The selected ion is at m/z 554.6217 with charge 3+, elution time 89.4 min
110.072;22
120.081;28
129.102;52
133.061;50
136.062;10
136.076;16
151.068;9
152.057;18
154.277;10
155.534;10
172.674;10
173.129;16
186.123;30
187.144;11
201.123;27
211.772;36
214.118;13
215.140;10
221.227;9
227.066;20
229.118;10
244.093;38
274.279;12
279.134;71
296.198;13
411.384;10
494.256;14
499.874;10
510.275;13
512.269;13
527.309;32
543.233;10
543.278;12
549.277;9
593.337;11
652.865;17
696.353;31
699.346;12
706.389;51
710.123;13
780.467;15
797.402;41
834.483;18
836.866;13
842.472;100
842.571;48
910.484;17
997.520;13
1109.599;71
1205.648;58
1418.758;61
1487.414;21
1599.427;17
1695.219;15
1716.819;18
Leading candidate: DQNVEELKGRLTPY - strong, 90%
PTMs: none
Error: +0.7 ppm
Explained intensity: 26%
Cleavages seen: 6 of 13
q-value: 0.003
Protein match: Apolipoprotein A-IV (APOA4, P06727)
Species: Homo sapiens
Measured neutral mass: 1660.843 Da
Order not fixed by the main ion series: D1-Q2, E5-L7, G9-T12, P13-Y14
Fragment assignments: 279.134 (y2) | 1418.758 (y12) | 1205.648 (y10) | 706.389 (y6) | 244.093 (b2) | 227.066 (b2-NH3) | 834.483 (y7) | 652.865 (y11++) | 136.076 (imm. Y)

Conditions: Sample organism: Homo sapiens. The study characterizes the low molecular weight peptidome of human wound fluids (sterile acute drainage fluid after mastectomy, and dressing fluid from non-infected and infected facial skin graft wounds) to find biomarkers and antimicrobial peptides. Sample details: material: wound fluid; method: Q Exactive HF-X, label free, data-dependent acquisition. Keep in mind that nobody digested this sample with a protease before measuring it.